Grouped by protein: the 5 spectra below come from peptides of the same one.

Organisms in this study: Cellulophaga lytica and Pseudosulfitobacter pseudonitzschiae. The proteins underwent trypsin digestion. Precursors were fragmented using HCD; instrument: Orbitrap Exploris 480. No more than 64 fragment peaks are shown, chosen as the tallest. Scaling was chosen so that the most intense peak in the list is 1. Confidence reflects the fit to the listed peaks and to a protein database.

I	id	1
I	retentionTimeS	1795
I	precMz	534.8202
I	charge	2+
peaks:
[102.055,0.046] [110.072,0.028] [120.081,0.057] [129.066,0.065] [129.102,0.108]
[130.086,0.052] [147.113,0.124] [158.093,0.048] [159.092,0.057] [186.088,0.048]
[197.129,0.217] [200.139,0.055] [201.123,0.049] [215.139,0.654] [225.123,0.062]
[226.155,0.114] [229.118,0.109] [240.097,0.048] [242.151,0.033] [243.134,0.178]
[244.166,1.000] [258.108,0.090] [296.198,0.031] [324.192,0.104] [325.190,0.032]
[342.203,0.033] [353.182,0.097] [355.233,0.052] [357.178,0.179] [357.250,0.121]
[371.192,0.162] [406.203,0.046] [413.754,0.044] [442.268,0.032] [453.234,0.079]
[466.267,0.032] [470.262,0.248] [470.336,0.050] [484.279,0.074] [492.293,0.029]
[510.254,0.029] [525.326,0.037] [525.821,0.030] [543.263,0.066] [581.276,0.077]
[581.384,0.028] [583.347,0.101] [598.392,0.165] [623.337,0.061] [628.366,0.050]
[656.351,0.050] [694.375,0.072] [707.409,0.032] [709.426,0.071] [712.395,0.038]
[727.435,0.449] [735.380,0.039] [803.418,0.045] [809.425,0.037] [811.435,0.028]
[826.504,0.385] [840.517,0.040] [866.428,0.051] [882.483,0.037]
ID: EIVEQLIPK (prob. 99%)
Matched peaks:
102.055	a1
129.102	y1-H2O
130.086	y1-NH3
147.113	y1
201.123	VE-CO internal
215.139	a2
225.123	b2-H2O
226.155	y2-H2O
229.118	VE internal
240.097	EQ-H2O internal
242.151	QL internal
243.134	b2
244.166	y2
258.108	EQ internal
324.192	b3-H2O
342.203	b3
353.182	EQL-H2O internal
355.233	QLI internal
357.178	VEQ internal
357.250	y3
371.192	EQL internal
413.754	y7++
453.234	b4-H2O
470.262	IVEQ internal
470.336	y4
484.279	EQLI internal
598.392	y5
694.375	b6-H2O
709.426	y6-H2O
712.395	b6
727.435	y6
826.504	y7
Likely interfering peptide: VVHVGMWIGNNQFIHSSGR [z=4] - y4 406.203, b5 492.293, y5 543.263, b6 623.337, y6 656.351, y7 803.418

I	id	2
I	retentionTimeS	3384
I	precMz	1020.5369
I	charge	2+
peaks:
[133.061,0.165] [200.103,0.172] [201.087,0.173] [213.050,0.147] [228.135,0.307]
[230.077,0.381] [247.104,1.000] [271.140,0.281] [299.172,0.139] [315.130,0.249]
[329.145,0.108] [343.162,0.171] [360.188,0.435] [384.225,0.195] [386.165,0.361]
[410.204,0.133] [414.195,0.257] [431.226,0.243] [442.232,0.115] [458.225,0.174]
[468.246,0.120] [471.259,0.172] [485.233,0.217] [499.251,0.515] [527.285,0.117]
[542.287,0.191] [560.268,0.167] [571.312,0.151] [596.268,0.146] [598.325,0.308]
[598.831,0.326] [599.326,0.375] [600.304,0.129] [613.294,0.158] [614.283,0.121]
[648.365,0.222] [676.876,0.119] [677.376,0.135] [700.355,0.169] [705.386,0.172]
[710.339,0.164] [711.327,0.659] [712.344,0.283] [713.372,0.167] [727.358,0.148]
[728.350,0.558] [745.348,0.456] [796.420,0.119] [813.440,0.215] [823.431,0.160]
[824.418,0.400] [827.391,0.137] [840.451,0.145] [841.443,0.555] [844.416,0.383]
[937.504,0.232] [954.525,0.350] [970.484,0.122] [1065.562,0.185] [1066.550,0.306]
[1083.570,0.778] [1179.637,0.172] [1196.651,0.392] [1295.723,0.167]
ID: QAAITNEILEIVGGAEALNN (prob. 99%)
Matched peaks:
133.061	y1
200.103	b2
201.087	AE internal
228.135	LN internal
230.077	y2-NH3
247.104	y2
271.140	b3
299.172	ALN internal
315.130	GGAE internal
329.145	GAEA internal
343.162	y3-NH3
360.188	y3
384.225	b4
414.195	y4-NH3
431.226	y4
458.225	ITNE internal
468.246	b5-NH3
560.268	y5
613.294	y6-H2O
614.283	y6-NH3
711.327	b7-NH3
745.348	y8
823.431	b8-H2O
824.418	b8-NH3
827.391	y9-NH3
841.443	b8
844.416	y9
937.504	b9-NH3
954.525	b9
1065.562	b10-H2O
1066.550	b10-NH3
1083.570	b10
1179.637	b11-NH3
1196.651	b11
1295.723	b12

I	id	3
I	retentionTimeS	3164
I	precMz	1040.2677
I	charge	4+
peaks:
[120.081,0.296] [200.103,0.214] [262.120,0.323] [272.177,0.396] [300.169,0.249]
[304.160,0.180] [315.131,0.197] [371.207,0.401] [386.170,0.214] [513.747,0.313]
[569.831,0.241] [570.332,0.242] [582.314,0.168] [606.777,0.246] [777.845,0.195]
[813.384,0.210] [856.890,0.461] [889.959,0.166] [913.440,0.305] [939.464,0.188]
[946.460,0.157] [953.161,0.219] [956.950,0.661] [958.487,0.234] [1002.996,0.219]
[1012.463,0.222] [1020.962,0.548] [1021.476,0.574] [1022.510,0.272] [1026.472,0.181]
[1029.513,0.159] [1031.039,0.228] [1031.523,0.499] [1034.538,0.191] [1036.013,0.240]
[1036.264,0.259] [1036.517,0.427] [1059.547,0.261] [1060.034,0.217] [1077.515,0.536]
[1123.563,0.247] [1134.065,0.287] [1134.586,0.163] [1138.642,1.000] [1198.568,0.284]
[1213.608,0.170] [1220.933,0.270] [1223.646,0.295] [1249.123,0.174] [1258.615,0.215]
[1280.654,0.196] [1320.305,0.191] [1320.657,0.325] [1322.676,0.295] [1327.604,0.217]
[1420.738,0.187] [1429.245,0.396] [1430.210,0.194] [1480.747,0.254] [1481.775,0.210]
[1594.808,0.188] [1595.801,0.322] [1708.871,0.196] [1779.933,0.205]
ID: AQDAITAMRPYSDKLTELLQSLSANLDADSGSKFSEER (prob. 99%)
Matched peaks:
120.081	F immonium
200.103	b2
304.160	y2
315.131	b3
386.170	b4
513.747	y9++
606.777	y11++
777.845	y14++
813.384	y15++
856.890	y16++
913.440	y17++
939.464	y8
946.460	b17++
956.950	y18++
958.487	b9
1002.996	b18++
1012.463	y19-NH3++
1020.962	y19++
1022.510	y37++++
1026.472	y9
1036.013	p-NH3++++
1036.264	p-NH3++++ isotope
1036.517	p-NH3++++ 2nd isotope
1059.547	b19++
1077.515	y20++
1123.563	b20++
1134.065	y21++
1198.568	y22++
1213.608	b34+++
1223.646	b22++
1249.123	y23++
1258.615	b23-NH3++
1320.305	y36+++

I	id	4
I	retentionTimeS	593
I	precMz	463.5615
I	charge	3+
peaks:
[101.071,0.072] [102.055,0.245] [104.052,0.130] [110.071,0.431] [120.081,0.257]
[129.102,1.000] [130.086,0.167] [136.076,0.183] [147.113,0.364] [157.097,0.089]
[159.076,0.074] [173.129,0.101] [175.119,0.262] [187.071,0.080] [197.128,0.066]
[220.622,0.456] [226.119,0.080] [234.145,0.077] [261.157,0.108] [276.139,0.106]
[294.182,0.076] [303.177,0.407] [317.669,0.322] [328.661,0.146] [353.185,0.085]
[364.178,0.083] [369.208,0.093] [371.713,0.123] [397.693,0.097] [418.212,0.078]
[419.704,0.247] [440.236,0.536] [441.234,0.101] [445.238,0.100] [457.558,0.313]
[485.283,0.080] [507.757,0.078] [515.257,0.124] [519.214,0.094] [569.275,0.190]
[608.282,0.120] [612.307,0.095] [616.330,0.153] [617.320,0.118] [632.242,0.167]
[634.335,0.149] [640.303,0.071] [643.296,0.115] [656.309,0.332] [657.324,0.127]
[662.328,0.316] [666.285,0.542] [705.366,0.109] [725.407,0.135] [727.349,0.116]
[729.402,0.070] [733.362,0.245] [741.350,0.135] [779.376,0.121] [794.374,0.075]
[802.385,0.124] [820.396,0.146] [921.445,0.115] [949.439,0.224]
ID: GVRDSFASEHGAR (prob. 99%)
Matched peaks:
102.055	E immonium
110.071	H immonium
120.081	F immonium
129.102	a2
157.097	b2
159.076	AS internal
175.119	y1
220.622	y4++
276.139	y5-H2O++
303.177	y3
328.661	y6++
364.178	y7++
440.236	y4
457.558	p-H2O+++
515.257	b5
569.275	y5
608.282	y11-NH3++
634.335	a6
656.309	y6
657.324	y12-H2O++
662.328	b6
705.366	a7
727.349	y7
733.362	b7
802.385	b8-H2O
820.396	b8
921.445	a9
949.439	b9

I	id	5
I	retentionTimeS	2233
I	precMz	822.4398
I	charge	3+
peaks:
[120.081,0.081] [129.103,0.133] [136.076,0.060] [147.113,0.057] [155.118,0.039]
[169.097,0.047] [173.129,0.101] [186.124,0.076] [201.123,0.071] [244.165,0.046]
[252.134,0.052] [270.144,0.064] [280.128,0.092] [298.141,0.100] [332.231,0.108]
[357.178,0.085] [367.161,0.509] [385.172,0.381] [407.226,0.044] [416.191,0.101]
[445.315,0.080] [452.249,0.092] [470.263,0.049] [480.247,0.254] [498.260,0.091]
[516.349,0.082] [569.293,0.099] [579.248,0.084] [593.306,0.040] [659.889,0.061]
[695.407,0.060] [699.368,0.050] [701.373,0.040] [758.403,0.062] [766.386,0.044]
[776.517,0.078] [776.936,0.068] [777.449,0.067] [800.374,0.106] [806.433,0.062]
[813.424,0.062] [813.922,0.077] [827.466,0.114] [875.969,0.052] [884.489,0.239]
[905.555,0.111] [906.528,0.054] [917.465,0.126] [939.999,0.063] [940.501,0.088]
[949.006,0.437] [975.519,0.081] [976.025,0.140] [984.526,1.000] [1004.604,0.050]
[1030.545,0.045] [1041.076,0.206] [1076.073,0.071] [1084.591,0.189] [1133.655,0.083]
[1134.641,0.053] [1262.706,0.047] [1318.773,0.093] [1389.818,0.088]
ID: (-17.03)-QSVSLAENTYAGKEVEFLAIGKK (prob. 99%)
Matched peaks:
120.081	F immonium
129.103	y1-H2O
136.076	Y immonium
147.113	y1
173.129	SL-CO internal
186.124	GK internal
201.123	SL internal
270.144	a3
280.128	b3-H2O
298.141	b3
332.231	y3
357.178	a4
367.161	b4-H2O
385.172	b4
445.315	y4
470.263	a5
480.247	b5-H2O
498.260	b5
516.349	y5
569.293	b6
659.889	y12++
695.407	y13++
776.517	y7
776.936	y14++
827.466	y15++
875.969	y16-NH3++
884.489	y16++
905.555	y8
939.999	y17-H2O++
940.501	y17-NH3++
949.006	y17++
975.519	y18-H2O++
976.025	y18-NH3++
984.526	y18++
1004.604	y9
1041.076	y19++
1076.073	y20-NH3++
1084.591	y20++
1133.655	y10
1318.773	y12
1389.818	y13

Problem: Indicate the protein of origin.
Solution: ATP synthase gamma chain (atpG, F0RHV6, Cellulophaga lytica).

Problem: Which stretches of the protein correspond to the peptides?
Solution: AQDAITAMRPYSDKLTELLQSLSANLDADSGSKFSEER (43-80), QSVSLAENTYAGKEVEFLAIGKK (107-129), EIVEQLIPK (223-231), GVRDSFASEHGAR (240-252), QAAITNEILEIVGGAEALNN (279-298).

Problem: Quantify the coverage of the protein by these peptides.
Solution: 103 out of 298 residues (35%).